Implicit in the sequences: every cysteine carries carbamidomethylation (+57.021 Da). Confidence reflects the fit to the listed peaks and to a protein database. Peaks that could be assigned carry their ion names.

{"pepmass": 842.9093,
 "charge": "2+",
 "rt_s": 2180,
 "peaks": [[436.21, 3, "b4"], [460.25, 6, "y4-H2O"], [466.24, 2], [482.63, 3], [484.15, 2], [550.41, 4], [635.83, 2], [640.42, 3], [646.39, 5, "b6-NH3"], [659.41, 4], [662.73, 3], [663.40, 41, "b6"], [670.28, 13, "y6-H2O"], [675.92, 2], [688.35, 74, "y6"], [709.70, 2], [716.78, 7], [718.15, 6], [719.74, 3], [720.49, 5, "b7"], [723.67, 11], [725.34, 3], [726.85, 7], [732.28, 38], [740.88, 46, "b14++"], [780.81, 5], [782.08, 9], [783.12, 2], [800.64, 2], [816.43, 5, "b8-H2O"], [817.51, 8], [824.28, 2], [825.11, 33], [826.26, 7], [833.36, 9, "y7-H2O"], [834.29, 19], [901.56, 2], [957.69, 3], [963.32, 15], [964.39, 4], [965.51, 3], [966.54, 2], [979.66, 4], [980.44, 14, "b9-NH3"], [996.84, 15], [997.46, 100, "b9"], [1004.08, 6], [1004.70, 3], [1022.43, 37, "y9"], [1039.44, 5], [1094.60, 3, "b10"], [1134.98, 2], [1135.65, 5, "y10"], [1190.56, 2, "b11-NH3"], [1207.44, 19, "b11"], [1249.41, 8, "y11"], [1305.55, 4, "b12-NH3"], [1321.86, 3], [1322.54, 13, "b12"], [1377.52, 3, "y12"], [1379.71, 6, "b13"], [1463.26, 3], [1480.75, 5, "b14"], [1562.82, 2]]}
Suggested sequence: GHIQNIGNYPLDGTW [0.99]
Calculated monoisotopic mass: 1683.8005 Da; Matched intensity: 62%; Order not shown by the fragments: G1-I3, N8-Y9

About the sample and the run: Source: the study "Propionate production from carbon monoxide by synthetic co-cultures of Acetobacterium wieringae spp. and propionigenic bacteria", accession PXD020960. Organisms in this study: Acetobacterium wieringae and Anaerotignum neopropionicum DSM 3847. Sample details: strain: Acetobacterium wieringae strain JM + Anaerotignum neopropionicum DSM 3847; material: cell pellet; treatment: carbon monoxide with 20 mM acetate; medium: basal medium with 1 mM formate, 0.1 g/L yeast extract, 20 mM acetate, CO/N2/CO2 (50:30:20) headspace; time: day 4; extract: SDS lysate, in-gel trypsin digest; fraction: gel slice 1. Protein digestion was performed with trypsin. For these measurements the instrument was LTQ Orbitrap and fragmentation was done by CID. Fragment masses are of low resolution, good to about 0.5 m/z.